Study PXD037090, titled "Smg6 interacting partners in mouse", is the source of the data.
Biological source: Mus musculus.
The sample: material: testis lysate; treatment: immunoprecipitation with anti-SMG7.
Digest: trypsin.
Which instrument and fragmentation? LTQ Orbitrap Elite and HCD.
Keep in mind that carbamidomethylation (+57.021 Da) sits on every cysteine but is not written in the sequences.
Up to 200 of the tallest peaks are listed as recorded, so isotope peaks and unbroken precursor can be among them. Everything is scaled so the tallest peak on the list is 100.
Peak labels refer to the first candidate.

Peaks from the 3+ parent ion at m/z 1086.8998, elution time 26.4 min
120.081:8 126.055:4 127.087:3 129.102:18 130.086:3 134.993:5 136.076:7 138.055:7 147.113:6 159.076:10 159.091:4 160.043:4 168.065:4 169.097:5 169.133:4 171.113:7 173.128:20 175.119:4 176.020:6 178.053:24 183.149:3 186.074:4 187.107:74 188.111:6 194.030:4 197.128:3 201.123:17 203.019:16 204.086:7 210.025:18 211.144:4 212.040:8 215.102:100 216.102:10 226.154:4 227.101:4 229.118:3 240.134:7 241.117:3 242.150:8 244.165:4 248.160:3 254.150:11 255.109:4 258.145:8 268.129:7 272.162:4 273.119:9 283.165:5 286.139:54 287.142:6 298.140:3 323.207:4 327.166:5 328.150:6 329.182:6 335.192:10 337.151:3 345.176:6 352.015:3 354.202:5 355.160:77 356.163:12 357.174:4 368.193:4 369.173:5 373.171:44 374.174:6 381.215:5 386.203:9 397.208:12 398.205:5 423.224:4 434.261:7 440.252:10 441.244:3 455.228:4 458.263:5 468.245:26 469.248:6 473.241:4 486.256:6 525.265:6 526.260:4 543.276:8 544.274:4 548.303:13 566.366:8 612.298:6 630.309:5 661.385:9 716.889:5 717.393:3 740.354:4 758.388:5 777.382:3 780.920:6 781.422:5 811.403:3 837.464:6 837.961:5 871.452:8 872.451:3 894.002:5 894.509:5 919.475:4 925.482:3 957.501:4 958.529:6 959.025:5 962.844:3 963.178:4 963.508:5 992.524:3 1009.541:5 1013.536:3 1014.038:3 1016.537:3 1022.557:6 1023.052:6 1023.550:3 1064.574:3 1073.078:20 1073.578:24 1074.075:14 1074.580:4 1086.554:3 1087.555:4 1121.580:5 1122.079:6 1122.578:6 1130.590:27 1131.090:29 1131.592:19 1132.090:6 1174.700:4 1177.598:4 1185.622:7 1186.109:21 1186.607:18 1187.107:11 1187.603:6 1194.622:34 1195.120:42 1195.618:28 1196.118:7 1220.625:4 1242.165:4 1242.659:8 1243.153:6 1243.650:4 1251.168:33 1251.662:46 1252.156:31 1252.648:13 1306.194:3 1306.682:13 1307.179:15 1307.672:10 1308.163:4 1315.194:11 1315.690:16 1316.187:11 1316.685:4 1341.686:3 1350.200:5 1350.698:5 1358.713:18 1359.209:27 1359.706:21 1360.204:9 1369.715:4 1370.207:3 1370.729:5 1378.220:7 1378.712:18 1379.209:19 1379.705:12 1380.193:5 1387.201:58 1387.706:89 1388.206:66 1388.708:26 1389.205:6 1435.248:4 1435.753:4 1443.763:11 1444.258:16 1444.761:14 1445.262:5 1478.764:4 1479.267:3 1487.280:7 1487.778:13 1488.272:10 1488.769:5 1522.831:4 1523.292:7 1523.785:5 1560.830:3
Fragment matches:
- 129.10: y_1-H2O
- 130.09: y_1-NH3
- 147.11: y_1
- 159.08: internal AS
- 171.11: internal VA
- 173.13: internal SL-CO
- 187.11: a_2
- 188.11: a_2 isotope
- 201.12: internal SL
- 215.10: b_2
- 242.15: internal QL
- 248.16: y_2
- 254.15: internal ASL-H2O
- 255.11: internal GSQ-H2O
- 258.15: a_3
- 268.13: b_3-H2O
- 272.16: internal ASL
- 273.12: internal GSQ
- 286.14: b_3
- 287.14: b_3 isotope
- 329.18: internal SQL
- 335.19: y_3
- 345.18: a_4
- 355.16: b_4-H2O
- 356.16: b_4-H2O isotope
- 357.17: internal LQD
- 373.17: b_4
- 374.17: b_4 isotope
- 386.20: internal LGSQ
- 434.26: y_4
- 458.26: a_5
- 468.25: b_5-H2O
- 469.25: b_5-H2O isotope
- 486.26: b_5
- 525.27: b_6-H2O
- 543.28: b_6
- 548.30: y_5
- 612.30: b_7-H2O
- 630.31: b_7
- 661.39: y_6
- 716.89: y_12^2+
- 717.39: y_12^2+ isotope
- 740.35: b_8-H2O
- 780.92: y_13^2+
- 781.42: y_13^2+ isotope
- 837.46: y_14^2+
- 837.96: y_14^2+ isotope
- 871.45: b_9
- 872.45: b_9 isotope
- 894.00: y_15^2+
- 894.51: y_15^2+ isotope
- 958.53: y_16^2+
- 959.03: y_16^2+ isotope
- 1022.56: y_17^2+
- 1023.05: y_17^2+ isotope
- 1023.55: y_17^2+ 2nd isotope
- 1064.57: y_18-NH3^2+
- 1073.08: y_18^2+
- 1073.58: y_18^2+ isotope
- 1074.08: y_18^2+ 2nd isotope
- 1074.58: y_18^2+ 3rd isotope
- 1121.58: y_19-H2O^2+
- 1122.08: y_19-H2O^2+ isotope
- 1122.58: y_19-H2O^2+ 2nd isotope
- 1130.59: y_19^2+
- 1131.09: y_19^2+ isotope
- 1131.59: y_19^2+ 2nd isotope
- 1132.09: y_19^2+ 3rd isotope
- 1185.62: y_20-H2O^2+
- 1186.11: y_20-NH3^2+
- 1186.61: y_20-NH3^2+ isotope
- 1187.11: y_20-NH3^2+ 2nd isotope
- 1187.60: y_20-NH3^2+ 3rd isotope
- 1194.62: y_20^2+
- 1195.12: y_20^2+ isotope
- 1195.62: y_20^2+ 2nd isotope
- 1196.12: y_20^2+ 3rd isotope
- 1242.17: y_21-H2O^2+
- 1242.66: y_21-NH3^2+
- 1243.15: y_21-NH3^2+ isotope
- 1243.65: y_21-NH3^2+ 2nd isotope
- 1251.17: y_21^2+
- 1251.66: y_21^2+ isotope
- 1252.16: y_21^2+ 2nd isotope
- 1252.65: y_21^2+ 3rd isotope
- 1306.19: y_22-H2O^2+
- 1306.68: y_22-NH3^2+
- 1307.18: y_22-NH3^2+ isotope
- 1307.67: y_22-NH3^2+ 2nd isotope
- 1308.16: y_22-NH3^2+ 3rd isotope
- 1315.19: y_22^2+
- 1315.69: y_22^2+ isotope
- 1316.19: y_22^2+ 2nd isotope
- 1316.69: y_22^2+ 3rd isotope
- 1350.20: y_23-NH3^2+
- 1350.70: y_23-NH3^2+ isotope
- 1358.71: y_23^2+
- 1359.21: y_23^2+ isotope
- 1359.71: y_23^2+ 2nd isotope
- 1360.20: y_23^2+ 3rd isotope
- 1378.22: y_24-H2O^2+
- 1378.71: y_24-NH3^2+
- 1379.21: y_24-NH3^2+ isotope
- 1379.71: y_24-NH3^2+ 2nd isotope
- 1435.25: y_25-NH3^2+
- 1435.75: y_25-NH3^2+ isotope
- 1443.76: y_25^2+
- 1444.26: y_25^2+ isotope
- 1444.76: y_25^2+ 2nd isotope
- 1445.26: y_25^2+ 3rd isotope
- 1478.76: y_26-NH3^2+
- 1479.27: y_26-NH3^2+ isotope
- 1487.28: y_26^2+
- 1487.78: y_26^2+ isotope
- 1488.27: y_26^2+ 2nd isotope
- 1488.77: y_26^2+ 3rd isotope
- 1560.83: y_13
Peptide: DVASLGSQLQDTQELLQEETRQKLNVSTK
Confidence in the match: 99%
Alternative assignments: none found
Modifications: none; Formula: C136H232N40O52; Share of listed intensity explained: 70%; Bond coverage: 22 of 28; Protein's organism: Mus musculus; Order taken from the database: D1-V2, E18-K23